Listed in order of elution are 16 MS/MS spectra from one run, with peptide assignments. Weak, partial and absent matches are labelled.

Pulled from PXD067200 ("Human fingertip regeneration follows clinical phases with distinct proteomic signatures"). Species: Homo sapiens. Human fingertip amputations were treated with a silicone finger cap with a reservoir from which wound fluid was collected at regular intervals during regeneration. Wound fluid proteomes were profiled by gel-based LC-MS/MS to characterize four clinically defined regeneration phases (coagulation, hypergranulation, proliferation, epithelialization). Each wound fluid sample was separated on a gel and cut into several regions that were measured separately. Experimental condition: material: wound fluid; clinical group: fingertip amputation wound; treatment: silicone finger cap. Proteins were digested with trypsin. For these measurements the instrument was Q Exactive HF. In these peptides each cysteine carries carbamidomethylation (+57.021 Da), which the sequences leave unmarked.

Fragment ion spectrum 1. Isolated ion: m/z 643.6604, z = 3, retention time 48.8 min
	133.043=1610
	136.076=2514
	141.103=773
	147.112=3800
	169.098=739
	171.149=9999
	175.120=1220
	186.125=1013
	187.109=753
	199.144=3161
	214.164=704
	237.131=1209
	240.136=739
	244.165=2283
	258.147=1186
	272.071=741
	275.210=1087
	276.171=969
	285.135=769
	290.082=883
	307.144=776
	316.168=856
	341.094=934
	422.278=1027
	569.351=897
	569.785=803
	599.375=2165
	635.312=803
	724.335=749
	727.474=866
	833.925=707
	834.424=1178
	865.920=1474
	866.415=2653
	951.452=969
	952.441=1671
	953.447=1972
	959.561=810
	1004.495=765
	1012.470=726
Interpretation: VVSTNYNQHAM[+15.9949]VFFKK (very likely)
Matched peaks:
mz,ion
147.112,y1
275.210,y2
422.278,y3
569.351,y4
865.920,y14++
199.144,b2
833.925,y14-CH4SO++
171.149,a2
169.098,int(VS-H2O)
187.109,int(VS)
276.171,int(FK)
136.076,Imm-Y
834.424,y14-CH4SO++ M+1
866.415,y14++ M+1

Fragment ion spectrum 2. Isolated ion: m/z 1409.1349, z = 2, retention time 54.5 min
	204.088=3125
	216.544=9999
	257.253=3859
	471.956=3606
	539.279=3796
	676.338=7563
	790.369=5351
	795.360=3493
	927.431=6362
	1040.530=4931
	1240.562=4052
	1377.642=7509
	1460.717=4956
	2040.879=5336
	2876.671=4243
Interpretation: WQQGNVFSCSVM[+15.9949]HEALHNHYTQK (very likely)
Matched peaks:
mz,ion
539.279,y4
676.338,y5
790.369,y6
927.431,y7
1040.530,y8
1377.642,y11

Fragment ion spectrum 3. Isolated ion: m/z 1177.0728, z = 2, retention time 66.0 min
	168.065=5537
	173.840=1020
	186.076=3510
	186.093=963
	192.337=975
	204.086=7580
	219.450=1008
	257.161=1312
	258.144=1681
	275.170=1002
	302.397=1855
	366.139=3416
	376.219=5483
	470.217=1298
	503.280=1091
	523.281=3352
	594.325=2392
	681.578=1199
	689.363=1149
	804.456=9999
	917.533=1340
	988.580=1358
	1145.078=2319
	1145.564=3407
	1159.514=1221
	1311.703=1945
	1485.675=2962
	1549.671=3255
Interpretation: KGDTFSCM[+15.9949]VGHEALPLAFTQK (very likely)
Matched peaks:
mz,ion
275.170,y2
376.219,y3
523.281,y4
594.325,y5
804.456,y7
917.533,y8
988.580,y9
1311.703,y12
1549.671,b14
257.161,y2-H2O
258.144,y2-NH3
1485.675,b14-CH4SO

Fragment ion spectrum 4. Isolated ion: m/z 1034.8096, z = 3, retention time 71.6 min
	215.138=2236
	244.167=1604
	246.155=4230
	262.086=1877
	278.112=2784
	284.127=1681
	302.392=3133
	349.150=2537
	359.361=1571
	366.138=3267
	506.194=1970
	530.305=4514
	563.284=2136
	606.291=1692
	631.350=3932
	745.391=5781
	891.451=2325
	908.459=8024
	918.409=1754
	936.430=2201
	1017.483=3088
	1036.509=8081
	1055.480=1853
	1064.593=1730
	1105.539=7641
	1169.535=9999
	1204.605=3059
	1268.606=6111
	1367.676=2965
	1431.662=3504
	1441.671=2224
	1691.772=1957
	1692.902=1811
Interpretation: ITYGQGSGTAVYNNNMYVNM[+15.9949]YNTGNIAR (very likely)
Matched peaks:
mz,ion
246.155,y2
530.305,y5
631.350,y6
745.391,y7
908.459,y8
1055.480,y9
1169.535,y10
1268.606,y11
1431.662,y12
215.138,b2
563.284,b5
936.430,b10
1105.539,y10-CH4SO
1204.605,y11-CH4SO
1017.483,b11-H2O
262.086,int(NM[+15.9949])
278.112,int(YN)
349.150,int(YGQ)
506.194,int(YNNN)

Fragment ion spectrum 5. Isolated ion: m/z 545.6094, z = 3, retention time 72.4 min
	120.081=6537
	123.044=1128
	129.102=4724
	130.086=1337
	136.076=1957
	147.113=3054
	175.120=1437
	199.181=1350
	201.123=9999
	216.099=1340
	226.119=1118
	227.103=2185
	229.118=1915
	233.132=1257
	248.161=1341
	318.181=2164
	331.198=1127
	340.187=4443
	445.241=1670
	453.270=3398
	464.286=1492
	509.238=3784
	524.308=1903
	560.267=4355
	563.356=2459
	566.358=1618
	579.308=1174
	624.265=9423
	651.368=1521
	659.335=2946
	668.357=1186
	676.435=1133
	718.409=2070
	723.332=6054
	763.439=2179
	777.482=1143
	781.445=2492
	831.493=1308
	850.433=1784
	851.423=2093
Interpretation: IPELLASGMVDNM[+15.9949]TK (near certain)
Matched peaks:
mz,ion
147.113,y1
248.161,y2
509.238,y4
624.265,y5
723.332,y6
340.187,b3
453.270,b4
566.358,b5
781.445,b8
129.102,y1-H2O
130.086,y1-NH3
331.198,y3-CH4SO
445.241,y4-CH4SO
560.267,y5-CH4SO
659.335,y6-CH4SO
763.439,b8-H2O
216.099,int(ASG)
524.308,int(PELLA)

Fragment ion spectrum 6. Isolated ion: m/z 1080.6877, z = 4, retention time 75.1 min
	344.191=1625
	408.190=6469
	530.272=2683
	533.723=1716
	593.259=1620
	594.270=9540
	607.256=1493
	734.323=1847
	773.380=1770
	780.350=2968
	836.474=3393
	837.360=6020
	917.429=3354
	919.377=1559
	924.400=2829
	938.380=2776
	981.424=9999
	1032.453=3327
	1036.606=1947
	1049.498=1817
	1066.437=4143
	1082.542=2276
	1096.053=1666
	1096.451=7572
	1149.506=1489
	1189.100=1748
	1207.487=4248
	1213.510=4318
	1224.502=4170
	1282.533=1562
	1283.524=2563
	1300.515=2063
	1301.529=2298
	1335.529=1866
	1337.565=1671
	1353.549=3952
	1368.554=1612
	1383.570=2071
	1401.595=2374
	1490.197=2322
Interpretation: FFTSHNGM[+15.9949]QFSTWDNDNDKFEGNCAEQDGSGWWM[+15.9949]NK (very likely)
Matched peaks:
mz,ion
408.190,y3
594.270,y4
780.350,y5
837.360,y6
924.400,y7
981.424,y8
1096.451,y9
1224.502,y10
1353.549,y11
734.323,b6
938.380,b8
1066.437,b9
533.723,b9++
1213.510,b10
607.256,b10++
1401.595,b12
1368.554,b23++
344.191,y3-CH4SO
530.272,y4-CH4SO
917.429,y8-CH4SO
1032.453,y9-CH4SO
1207.487,y10-NH3
1335.529,y11-H2O
1300.515,y22-H2O++
1149.506,b10-CH4SO
1282.533,b11-H2O
1283.524,b11-NH3
1383.570,b12-H2O

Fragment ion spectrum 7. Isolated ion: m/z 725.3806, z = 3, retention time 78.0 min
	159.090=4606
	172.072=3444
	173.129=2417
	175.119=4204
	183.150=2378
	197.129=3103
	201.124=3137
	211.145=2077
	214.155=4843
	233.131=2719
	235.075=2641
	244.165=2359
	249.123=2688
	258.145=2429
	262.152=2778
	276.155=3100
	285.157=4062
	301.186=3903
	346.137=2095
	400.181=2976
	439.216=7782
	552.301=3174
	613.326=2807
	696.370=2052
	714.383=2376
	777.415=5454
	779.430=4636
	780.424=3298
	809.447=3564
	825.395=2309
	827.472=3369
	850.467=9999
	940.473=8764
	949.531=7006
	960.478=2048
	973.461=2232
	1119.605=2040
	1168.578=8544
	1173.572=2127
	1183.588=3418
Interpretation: QIKPYTLM[+15.9949]SM[+15.9949]VANLLYEK (very likely)
Matched peaks:
mz,ion
276.155,y2
439.216,y3
552.301,y4
779.430,y6
850.467,y7
949.531,y8
1183.588,y10
258.145,y2-H2O
1119.605,y10-CH4SO
613.326,b5-NH3
714.383,b6-NH3
827.472,b7-NH3
214.155,a2
285.157,int(VAN)

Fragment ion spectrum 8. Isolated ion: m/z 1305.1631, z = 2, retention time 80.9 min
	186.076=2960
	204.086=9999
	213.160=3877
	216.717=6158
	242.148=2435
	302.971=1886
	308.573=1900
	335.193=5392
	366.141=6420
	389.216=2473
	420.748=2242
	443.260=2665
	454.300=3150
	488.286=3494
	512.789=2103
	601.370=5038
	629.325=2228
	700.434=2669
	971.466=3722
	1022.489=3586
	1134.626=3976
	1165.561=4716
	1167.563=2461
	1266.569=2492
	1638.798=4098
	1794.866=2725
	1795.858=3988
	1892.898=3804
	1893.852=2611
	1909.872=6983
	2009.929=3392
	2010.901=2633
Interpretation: LVLGAFVGGSAGNSLTGHNNNFFSTK (very likely)
Matched peaks:
mz,ion
335.193,y3
629.325,y5
971.466,y8
1165.561,y10
1266.569,y11
1795.858,y17
1909.872,y19
213.160,b2
454.300,b5
601.370,b6
700.434,b7
242.148,int(LGA)
389.216,int(LGAF)

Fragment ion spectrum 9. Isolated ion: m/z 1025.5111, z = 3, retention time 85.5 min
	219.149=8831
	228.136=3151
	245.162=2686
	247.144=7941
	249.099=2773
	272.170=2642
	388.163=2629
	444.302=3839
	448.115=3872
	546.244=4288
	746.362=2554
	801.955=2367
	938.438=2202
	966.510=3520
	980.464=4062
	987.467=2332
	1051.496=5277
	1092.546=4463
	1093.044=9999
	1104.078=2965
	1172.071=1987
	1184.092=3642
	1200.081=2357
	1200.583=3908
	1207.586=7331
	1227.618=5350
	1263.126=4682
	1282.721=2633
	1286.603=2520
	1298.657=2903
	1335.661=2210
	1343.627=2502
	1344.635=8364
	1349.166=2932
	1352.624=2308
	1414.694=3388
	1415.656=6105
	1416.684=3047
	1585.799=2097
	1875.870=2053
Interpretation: FVMTAASCFQSQNPGVSTVVLGAYDLRR (very likely)
Matched peaks:
mz,ion
444.302,y3
801.955,y15++
966.510,y18++
1104.078,y20++
1184.092,y21++
1227.618,y22++
1263.126,y23++
1298.657,y24++
1349.166,y25++
1414.694,y26++
247.144,b2
219.149,a2

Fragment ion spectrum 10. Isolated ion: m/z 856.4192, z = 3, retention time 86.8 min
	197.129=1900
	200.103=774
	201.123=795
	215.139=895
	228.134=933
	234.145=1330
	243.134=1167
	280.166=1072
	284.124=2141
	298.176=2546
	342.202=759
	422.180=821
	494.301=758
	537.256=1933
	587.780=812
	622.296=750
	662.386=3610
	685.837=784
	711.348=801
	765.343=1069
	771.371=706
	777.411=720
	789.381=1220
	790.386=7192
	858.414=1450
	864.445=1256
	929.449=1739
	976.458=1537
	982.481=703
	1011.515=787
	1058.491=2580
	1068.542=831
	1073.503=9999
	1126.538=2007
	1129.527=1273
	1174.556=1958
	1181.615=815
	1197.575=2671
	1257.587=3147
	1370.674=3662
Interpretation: VREYYFAEAQIADFSDPAFISK (near certain)
Matched peaks:
mz,ion
234.145,y2
494.301,y4
662.386,y6
777.411,y7
864.445,y8
1011.515,y9
1126.538,y10
1197.575,y11
711.348,b5
858.414,b6
929.449,b7
1058.491,b8
1129.527,b9
1257.587,b10
1370.674,b11
685.837,b11++
284.124,int(DPA)

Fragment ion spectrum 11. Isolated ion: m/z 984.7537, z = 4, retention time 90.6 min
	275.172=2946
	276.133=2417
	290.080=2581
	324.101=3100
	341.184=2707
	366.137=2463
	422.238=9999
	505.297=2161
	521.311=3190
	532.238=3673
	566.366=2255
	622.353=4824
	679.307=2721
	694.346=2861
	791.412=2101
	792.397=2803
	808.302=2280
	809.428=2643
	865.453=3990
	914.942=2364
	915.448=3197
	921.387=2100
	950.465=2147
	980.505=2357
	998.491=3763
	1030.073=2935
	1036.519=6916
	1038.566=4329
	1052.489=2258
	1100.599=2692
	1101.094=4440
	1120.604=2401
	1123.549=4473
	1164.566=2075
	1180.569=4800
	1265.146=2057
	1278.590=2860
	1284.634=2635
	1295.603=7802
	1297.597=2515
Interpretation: QSGLYFIKPLKANQQFLVYCEIDGSGNGWTVFQK (very likely)
Matched peaks:
mz,ion
275.172,y2
422.238,y3
521.311,y4
622.353,y5
865.453,y7
1036.519,y9
1123.549,y10
1180.569,y11
1295.603,y12
532.238,b5-NH3
679.307,b6-NH3
791.412,b7-H2O
792.397,b7-NH3
1030.073,b18-NH3++
276.133,int(QF)
290.080,int(CE)
324.101,int(YC)

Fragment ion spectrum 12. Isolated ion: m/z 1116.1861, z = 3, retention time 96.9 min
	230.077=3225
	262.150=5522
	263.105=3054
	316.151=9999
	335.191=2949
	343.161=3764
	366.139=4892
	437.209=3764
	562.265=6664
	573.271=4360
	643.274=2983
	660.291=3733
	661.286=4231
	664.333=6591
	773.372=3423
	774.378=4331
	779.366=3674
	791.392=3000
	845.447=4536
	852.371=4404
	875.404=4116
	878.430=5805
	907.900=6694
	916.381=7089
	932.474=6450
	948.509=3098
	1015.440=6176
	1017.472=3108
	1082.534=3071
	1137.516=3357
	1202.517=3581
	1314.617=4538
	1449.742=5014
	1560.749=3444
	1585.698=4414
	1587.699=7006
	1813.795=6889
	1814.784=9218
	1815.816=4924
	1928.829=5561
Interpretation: SLDFNTLVDNISVDPETGDLWVGCHPNGM[+15.9949]K (very likely)
Matched peaks:
mz,ion
562.265,y5
916.381,y8
1015.440,y9
1314.617,y11
1587.699,y14
1813.795,y16
1928.829,y17
316.151,b3
791.392,b7
660.291,b6-H2O
661.286,b6-NH3
773.372,b7-H2O
774.378,b7-NH3
343.161,int(DNI)
1814.784,y16 M+1

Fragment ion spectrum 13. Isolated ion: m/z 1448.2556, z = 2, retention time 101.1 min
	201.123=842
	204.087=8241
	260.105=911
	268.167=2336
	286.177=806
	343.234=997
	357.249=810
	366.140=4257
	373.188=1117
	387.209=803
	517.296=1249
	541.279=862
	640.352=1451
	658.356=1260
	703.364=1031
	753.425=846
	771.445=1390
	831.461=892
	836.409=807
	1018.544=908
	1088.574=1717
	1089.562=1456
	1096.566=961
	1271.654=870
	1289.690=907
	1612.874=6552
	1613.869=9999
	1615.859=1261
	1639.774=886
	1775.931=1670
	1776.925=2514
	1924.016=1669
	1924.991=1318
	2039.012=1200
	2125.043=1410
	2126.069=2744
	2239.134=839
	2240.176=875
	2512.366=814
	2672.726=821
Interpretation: ATLVCLISDFYPGAVTVAWKADSSPVK (very likely)
Matched peaks:
mz,ion
343.234,y3
517.296,y5
703.364,y7
831.461,y8
1088.574,y10
1612.874,y16
1775.931,y17
2125.043,y20
286.177,b3
658.356,b6
771.445,b7
1271.654,y12-NH3
268.167,b3-H2O
640.352,b6-H2O
753.425,b7-H2O
373.188,int(LVC)
387.209,int(CLI)
1613.869,y16 M+1
1776.925,y17 M+1

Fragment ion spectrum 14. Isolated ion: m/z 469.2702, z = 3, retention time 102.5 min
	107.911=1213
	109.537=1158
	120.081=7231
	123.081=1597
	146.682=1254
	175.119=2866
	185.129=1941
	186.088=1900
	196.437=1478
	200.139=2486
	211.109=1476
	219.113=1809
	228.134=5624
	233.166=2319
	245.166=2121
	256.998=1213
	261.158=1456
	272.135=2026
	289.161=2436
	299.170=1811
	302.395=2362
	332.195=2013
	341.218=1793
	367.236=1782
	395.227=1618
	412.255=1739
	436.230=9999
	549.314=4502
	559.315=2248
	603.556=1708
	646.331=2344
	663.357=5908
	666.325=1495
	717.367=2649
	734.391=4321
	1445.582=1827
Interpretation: LNLAFIANLFNR (near certain)
Matched peaks:
mz,ion
175.119,y1
289.161,y2
436.230,y3
549.314,y4
663.357,y5
734.391,y6
228.134,b2
341.218,b3
412.255,b4
272.135,y2-NH3
646.331,y5-NH3
717.367,y6-NH3
211.109,b2-NH3
395.227,b4-NH3
200.139,a2
185.129,int(LA)
186.088,int(AN)
219.113,int(AF)
233.166,int(FI-CO)
261.158,int(FI)
299.170,int(NLA)
332.195,int(LAF)
120.081,Imm-F

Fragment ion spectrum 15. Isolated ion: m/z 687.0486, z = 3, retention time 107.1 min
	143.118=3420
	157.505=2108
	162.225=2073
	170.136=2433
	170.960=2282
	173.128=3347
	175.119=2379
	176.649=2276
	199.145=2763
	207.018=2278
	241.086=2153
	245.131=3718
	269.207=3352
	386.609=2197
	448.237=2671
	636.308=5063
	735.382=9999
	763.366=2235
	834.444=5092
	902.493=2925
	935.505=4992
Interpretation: GIASVLQELNVTVVTSLCR (very likely)
Matched peaks:
mz,ion
175.119,y1
448.237,y3
636.308,y5
735.382,y6
834.444,y7
935.505,y8
143.118,a2
199.145,int(VV)

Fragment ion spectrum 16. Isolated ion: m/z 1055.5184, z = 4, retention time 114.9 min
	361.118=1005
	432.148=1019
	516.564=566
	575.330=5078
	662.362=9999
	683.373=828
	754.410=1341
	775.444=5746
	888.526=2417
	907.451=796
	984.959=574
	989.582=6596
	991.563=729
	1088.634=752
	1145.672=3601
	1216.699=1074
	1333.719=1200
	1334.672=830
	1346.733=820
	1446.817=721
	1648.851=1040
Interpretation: ELEEQHGIHCNM[+15.9949]TLLFSFAQAVACAEAGVTLISPFVGR (toss-up)
Matched peaks:
mz,ion
575.330,y5
662.362,y6
775.444,y7
888.526,y8
989.582,y9
1088.634,y10
1145.672,y11
1216.699,y12
984.959,b16++
361.118,int(CAE)